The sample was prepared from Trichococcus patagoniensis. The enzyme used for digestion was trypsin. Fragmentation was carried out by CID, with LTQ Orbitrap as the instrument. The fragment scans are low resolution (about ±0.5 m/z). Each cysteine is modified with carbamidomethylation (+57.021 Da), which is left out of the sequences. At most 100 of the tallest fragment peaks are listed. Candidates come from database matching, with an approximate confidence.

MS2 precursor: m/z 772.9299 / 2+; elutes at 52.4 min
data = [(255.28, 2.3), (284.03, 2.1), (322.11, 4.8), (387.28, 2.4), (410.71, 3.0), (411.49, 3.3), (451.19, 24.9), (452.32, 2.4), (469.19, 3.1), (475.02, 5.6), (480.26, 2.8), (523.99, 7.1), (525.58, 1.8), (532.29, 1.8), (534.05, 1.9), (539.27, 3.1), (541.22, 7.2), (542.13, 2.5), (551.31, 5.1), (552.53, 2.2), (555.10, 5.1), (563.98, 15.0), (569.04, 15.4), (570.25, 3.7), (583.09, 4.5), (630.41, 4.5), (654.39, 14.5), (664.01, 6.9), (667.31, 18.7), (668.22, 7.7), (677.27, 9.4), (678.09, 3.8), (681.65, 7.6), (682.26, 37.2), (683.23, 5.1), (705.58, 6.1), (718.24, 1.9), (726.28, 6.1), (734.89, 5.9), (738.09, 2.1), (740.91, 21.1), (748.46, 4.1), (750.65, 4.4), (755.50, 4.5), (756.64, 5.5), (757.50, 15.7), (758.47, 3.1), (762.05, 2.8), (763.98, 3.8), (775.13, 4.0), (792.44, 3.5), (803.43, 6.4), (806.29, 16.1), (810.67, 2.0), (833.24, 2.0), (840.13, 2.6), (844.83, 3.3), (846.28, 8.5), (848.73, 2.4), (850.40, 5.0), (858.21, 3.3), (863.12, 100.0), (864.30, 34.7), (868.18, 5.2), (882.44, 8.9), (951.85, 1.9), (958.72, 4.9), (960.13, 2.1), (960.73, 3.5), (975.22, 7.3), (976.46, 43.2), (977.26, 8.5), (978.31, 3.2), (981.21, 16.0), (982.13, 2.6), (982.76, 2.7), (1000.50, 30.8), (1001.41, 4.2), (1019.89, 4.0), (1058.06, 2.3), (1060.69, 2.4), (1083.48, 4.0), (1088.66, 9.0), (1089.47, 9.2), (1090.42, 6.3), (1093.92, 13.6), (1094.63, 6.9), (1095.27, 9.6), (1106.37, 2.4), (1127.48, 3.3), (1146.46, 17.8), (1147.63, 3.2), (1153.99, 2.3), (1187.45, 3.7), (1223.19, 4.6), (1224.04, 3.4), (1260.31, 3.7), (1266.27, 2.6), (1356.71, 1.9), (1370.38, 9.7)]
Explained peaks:
y2	322.11
y3	451.19
y3 isotope	452.32
a6	541.22
b6-H2O	551.31
y4	563.98
b6	569.04
y5	677.27
y5 isotope	678.09
b7	682.26
b7 isotope	683.23
y6	806.29
y7-NH3	846.28
b9-H2O	850.40
y7	863.12
y7 isotope	864.30
y8	976.46
y8 isotope	977.26
b10	981.21
b10 isotope	982.13
y9	1089.47
y9 isotope	1090.42
b11	1094.63
y10	1146.46
y10 isotope	1147.63
Rank 1: VGELGLIGEIIEM[+15.9949]R
Certainty: 99%
Next best: n/a
Modified residues: oxidation on M13
Mass error: +11.2 ppm
Bond coverage: 9 of 13
Protein: V-type ATP synthase alpha chain (atpA, A0A2T5IRF4)
Location: 30-43
Protein's organism: Trichococcus patagoniensis
Order taken from the database: V1-L4, M13-R14